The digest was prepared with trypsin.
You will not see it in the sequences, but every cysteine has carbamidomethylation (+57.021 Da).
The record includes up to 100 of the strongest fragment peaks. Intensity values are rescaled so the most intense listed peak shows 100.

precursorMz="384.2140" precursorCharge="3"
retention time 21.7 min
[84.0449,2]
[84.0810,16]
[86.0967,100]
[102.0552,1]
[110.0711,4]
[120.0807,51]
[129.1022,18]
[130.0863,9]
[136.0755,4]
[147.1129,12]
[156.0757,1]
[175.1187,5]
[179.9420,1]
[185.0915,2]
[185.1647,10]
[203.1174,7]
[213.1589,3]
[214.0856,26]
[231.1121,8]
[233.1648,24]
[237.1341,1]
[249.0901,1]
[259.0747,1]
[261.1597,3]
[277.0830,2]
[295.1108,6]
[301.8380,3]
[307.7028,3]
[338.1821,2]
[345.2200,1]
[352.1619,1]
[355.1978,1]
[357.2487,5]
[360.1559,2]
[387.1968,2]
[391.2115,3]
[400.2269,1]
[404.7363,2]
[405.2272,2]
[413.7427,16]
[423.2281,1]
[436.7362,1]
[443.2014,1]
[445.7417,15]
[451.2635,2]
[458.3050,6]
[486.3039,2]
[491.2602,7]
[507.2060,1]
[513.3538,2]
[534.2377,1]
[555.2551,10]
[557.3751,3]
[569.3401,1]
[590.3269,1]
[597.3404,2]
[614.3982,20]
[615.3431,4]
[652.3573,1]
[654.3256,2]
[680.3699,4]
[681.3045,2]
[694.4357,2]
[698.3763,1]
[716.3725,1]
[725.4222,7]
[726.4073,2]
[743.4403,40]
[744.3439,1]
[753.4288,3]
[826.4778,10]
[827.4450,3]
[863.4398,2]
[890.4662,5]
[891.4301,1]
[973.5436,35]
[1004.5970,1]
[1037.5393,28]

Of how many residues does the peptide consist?
It has 9 residues.

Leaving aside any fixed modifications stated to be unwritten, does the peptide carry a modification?
Yes. Present: oxidation on M3.

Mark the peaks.
Imm-E-H2O (84.0449); Imm-K-NH3 (84.0810); Imm-L/I (86.0967); Imm-E (102.0552); Imm-F (120.0807); y1-H2O (129.1022); y1-NH3 (130.0863); y1 (147.1129); a2 (233.1648); int(M(+15.99)E-CO) (249.0901); int(M(+15.99)E-H2O) (259.0747); b2 (261.1597); int(M(+15.99)E) (277.0830); int(FM(+15.99)) (295.1108); y5(2+) (307.7028); y3 (357.2487); int(ETR) (387.1968); y7-CH4SO(2+) (413.7427); y7-H2O(2+) (436.7362); y7(2+) (445.7417); y4 (513.3538); int(M(+15.99)ETR) (534.2377); y5 (614.3982); y6-NH3 (726.4073); y6 (743.4403); y7-CH4SO (826.4778); b7-CH4SO (827.4450); y8-CH4SO (973.5436); y8 (1037.5393)

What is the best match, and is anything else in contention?
- LFM(+15.99)ETRPLK [0.99]

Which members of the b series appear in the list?
b2.

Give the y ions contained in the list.
y1, y3, y4, y5, y6, y7 and y8.

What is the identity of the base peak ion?
m/z 86.0967 is labelled Imm-L/I, which refers to the immonium ion of leucine or isoleucine.

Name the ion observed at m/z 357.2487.
m/z 357.2487 corresponds to y3, i.e. the last 3 residues (PLK), charge 1+.